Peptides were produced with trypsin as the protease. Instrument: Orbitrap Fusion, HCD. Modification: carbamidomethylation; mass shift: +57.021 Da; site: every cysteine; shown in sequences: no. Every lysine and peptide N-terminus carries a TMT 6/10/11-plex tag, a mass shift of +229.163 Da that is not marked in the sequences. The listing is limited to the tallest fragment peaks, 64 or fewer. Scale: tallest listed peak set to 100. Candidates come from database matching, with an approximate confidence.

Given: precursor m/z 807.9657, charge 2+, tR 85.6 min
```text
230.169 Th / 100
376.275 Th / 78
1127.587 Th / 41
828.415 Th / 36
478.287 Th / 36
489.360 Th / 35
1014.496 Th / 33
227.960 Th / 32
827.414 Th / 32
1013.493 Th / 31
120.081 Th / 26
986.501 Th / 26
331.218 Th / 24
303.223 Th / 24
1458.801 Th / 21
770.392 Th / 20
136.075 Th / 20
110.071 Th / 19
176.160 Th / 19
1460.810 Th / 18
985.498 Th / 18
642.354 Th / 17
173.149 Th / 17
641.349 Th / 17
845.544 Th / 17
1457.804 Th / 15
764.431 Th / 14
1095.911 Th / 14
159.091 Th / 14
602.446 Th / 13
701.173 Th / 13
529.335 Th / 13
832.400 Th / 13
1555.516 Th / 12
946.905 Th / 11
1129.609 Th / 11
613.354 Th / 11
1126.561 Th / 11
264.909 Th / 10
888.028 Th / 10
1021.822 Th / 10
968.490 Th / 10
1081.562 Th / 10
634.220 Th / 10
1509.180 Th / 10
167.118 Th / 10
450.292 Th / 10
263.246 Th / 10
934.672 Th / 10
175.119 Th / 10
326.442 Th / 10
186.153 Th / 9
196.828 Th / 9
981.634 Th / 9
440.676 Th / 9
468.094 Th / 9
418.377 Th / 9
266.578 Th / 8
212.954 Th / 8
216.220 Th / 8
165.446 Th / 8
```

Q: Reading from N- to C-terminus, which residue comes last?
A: It is lysine (K).

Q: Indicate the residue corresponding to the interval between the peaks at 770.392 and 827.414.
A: gap=57.022; residue=glycine (G); residue mass=57.021

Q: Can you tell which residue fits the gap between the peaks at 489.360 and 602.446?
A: The gap amounts to 113.086; the matching residue is leucine or isoleucine (L/I) at residue mass 113.084.

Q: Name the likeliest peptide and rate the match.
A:
1) TFYEGWLIK [99%]

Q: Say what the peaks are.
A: F immonium = 120.08, Y immonium = 136.08, W immonium = 159.09, whole tag = 230.17, a1 = 303.22, b1 = 331.22, y1 = 376.28, a2 = 450.29, b2 = 478.29, y2 = 489.36, y3 = 602.45, a3 = 613.35, b3 = 641.35, b4 = 770.39, b5 = 827.41, y5 = 845.54, a6 = 985.50, b6 = 1013.49, b6 13C = 1014.50

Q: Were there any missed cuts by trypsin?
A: No missed cleavages.